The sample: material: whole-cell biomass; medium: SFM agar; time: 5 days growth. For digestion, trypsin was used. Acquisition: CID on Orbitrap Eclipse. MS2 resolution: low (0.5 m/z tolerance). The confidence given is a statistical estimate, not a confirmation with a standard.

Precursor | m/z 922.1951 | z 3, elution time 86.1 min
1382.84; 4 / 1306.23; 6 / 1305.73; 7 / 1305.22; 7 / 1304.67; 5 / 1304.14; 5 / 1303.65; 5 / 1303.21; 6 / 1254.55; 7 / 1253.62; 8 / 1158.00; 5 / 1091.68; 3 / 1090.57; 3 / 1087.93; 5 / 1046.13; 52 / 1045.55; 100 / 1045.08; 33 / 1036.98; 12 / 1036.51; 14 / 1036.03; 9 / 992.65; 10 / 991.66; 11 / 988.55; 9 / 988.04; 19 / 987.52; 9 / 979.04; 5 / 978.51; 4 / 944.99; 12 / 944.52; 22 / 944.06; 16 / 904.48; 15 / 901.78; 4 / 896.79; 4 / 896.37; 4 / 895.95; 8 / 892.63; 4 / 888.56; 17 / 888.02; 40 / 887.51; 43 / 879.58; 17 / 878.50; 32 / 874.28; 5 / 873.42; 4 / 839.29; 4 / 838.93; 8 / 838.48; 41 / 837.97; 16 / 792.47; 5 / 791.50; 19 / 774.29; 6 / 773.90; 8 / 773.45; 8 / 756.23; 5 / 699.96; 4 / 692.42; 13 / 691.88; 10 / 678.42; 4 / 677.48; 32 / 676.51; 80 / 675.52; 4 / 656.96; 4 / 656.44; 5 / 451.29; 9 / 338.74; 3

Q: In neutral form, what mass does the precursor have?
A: 2763.563 Da, found by subtracting 1.00728 from the m/z and multiplying the difference by 3.

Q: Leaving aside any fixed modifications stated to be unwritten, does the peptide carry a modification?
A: Yes, list a TMTpro tag on the N-terminus, a TMTpro tag on K2 and a TMTpro tag on K16.

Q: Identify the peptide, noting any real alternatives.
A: (tmtpro)-FK(tmtpro)EINAAYEVLSDPQK(tmtpro)
Assignment confidence: very strong, 99%
Next best: none

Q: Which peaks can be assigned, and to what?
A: [(338.74, "y3++"), (451.29, "y1"), (656.44, "b6++"), (676.51, "y3"), (677.48, "y3 isotope"), (691.88, "y9++ or b7++"), (773.90, "b8++"), (791.50, "y4"), (792.47, "y4 isotope"), (837.97, "b9++"), (878.50, "y5"), (879.58, "y5 isotope"), (887.51, "b10++"), (944.52, "b11++"), (988.04, "b12++"), (991.66, "y6"), (1036.03, "b13-H2O++"), (1045.55, "b13++"), (1090.57, "y7"), (1158.00, "b15++")]

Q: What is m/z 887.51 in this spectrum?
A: m/z 887.51 is identified as b10++, representing the first 10 residues (FKEINAAYEV), charge 2+.

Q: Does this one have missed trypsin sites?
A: 1, C-terminal to K2.

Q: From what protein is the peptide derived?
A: Chaperone protein DnaJ (dnaJ, A0ABY3WR11), residues 45 to 60.